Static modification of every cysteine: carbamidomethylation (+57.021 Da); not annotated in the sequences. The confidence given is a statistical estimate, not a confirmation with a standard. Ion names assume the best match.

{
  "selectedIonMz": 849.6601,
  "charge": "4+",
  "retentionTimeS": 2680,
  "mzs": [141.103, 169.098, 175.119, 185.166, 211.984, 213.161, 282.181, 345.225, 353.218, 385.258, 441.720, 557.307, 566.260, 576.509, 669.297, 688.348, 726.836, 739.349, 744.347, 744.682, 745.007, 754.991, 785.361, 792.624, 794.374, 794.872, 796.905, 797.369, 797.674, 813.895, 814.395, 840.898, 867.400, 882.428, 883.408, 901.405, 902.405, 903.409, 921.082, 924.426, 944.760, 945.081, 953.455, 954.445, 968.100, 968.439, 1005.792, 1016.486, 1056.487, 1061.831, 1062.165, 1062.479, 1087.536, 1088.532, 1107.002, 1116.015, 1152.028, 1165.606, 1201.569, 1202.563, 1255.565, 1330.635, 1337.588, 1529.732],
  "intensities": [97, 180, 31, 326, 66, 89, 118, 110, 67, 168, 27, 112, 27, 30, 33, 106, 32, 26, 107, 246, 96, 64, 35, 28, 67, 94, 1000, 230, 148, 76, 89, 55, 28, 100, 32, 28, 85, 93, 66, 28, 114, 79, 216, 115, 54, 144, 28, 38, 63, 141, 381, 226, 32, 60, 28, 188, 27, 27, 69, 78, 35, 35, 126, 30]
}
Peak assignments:
175.119 → y1 +R
385.258 → y3 +LP
557.307 → y5 +GD
688.348 → y6 +M
882.428 → y8 +GH
441.720 → y8 2+
1337.588 → y13
669.297 → y13 2+
794.374 → y15 2+ +HL
1116.015 → y21 2+
744.347 → y21 3+
968.100 → y28 3+
1005.792 → y29 3+ +L
1061.831 → y31 3+ +PA
213.161 → b2 +IV
1165.606 → b12
785.361 → y15-H2O 2+
1107.002 → y21-H2O 2+
185.166 → a2
282.181 → internal-PAL
353.218 → internal-PALA
744.682 → y21 3+ 13C
794.872 → y15 2+ 13C
968.439 → y28 3+ 13C
1062.165 → y31 3+ 13C
Sequence: IVPALAAGGHYDPGNTHHHLGPEGDGHMGDLPR - 0.90
Calculated monoisotopic mass: 3394.6014 Da; Error: +2.9 ppm; Bond coverage: 11 of 32; Observed mass: 3394.611 Da

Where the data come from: Sample source (organism): Brucella abortus. Proteins were digested with trypsin. The instrument used was Q Exactive.